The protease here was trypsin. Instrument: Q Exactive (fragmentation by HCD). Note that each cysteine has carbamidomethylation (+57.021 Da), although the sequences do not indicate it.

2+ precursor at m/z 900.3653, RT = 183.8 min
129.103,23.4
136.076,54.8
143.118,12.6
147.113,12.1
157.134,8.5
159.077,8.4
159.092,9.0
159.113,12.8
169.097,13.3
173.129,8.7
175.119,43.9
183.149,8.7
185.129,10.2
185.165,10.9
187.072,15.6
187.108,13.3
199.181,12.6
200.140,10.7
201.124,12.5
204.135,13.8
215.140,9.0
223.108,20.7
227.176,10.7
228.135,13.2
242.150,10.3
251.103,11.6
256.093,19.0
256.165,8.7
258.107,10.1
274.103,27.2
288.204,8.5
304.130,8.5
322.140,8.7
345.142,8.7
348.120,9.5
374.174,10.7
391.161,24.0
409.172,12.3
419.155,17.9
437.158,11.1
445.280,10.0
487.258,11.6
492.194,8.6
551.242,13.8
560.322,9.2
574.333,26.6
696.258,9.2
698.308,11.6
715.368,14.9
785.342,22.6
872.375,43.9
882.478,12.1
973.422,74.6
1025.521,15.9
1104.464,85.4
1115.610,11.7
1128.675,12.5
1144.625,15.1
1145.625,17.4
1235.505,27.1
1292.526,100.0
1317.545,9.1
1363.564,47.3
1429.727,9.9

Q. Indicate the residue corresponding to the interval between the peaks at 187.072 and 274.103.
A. That is a gap of 87.031, so it matches serine (S) (residue mass 87.032).

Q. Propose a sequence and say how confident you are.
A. ADSYAGMMTSSFNMMR, probability 99%

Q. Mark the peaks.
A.
136.076: immonium Y
159.077: a2
175.119: y1
187.072: b2
223.108: int SY-CO
251.103: int SY
256.093: b3-H2O
274.103: b3
304.130: int SYA-H2O
322.140: int SYA
419.155: b4-H2O
551.242: y4
698.308: y5
785.342: y6
872.375: y7
973.422: y8
1104.464: y9
1235.505: y10
1292.526: y11
1363.564: y12

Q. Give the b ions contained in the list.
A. b2 and b3.

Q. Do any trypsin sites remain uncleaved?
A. Zero.

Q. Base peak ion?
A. m/z 1292.526, ion y11, the last 11 residues (GMMTSSFNMMR), charge 1+.